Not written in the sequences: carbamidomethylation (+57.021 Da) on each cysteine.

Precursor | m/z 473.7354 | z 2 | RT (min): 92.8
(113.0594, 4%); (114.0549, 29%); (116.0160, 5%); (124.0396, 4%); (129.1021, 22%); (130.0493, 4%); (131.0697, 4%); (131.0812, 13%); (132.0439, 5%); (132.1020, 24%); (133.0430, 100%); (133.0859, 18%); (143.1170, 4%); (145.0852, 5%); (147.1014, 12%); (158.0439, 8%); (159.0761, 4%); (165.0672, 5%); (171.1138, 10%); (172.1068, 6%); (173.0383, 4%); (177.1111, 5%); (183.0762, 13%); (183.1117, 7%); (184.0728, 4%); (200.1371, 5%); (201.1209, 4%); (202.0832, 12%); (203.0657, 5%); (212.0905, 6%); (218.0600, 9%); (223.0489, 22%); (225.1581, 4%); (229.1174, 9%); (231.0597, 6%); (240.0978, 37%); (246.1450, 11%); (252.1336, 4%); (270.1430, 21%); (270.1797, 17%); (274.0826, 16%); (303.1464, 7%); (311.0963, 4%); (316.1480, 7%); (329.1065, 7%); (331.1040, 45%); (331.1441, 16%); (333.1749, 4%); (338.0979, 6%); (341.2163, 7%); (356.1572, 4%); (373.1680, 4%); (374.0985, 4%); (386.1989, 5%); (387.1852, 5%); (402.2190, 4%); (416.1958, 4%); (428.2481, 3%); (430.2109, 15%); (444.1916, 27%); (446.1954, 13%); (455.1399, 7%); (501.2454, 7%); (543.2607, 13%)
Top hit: [Acetyl]-ACGLVASNL - confident, 99%
Elemental formula: C39H67N11O14S | Theoretical neutral mass: 945.4590 Da | Explained intensity: 49% | Cleavages seen: 8 of 8 | Protein match: Galectin-1 (LGALS1, P09382) | Residues: 2-10 | Species: Homo sapiens | Neutral mass: 945.456 Da
Marked peaks:
- 114.0549: b1
- 132.1020: y1
- 133.0430: immonium C(cam)
- 229.1174: y2-NH3
- 246.1450: y2
- 270.1797: int. GLV
- 274.0826: b2
- 316.1480: y3-NH3
- 331.1040: b3
- 331.1441: int. CGL
- 333.1749: y3
- 341.2163: int. GLVA
- 386.1989: y4-H2O
- 387.1852: y4-NH3
- 416.1958: a4
- 430.2109: int. CGLV
- 444.1916: b4
- 543.2607: b5

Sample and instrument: Species sampled: Homo sapiens. Cell pellets lysed in CHAPS buffer; HLA-I complexes immunoprecipitated with W6/32 on magnetic protein A beads; acid elution, C18 cleanup, stepwise acetonitrile fractions pooled into three pools; nanoLC C18 90-min gradient, Orbitrap Exploris 480 DDA, HCD. Sample conditions: strain: BT245; material: cells; genotype: H3K27M knockout (mutant H3F3A allele disrupted); health: diffuse midline glioma, H3K27-altered; treatment: untreated; medium: tumour stem medium; extract: HLA class I immunoprecipitation (W6/32). Peptides analyzed as is, no protease digest. Fragment spectra were generated by HCD and measured on Orbitrap Exploris 480.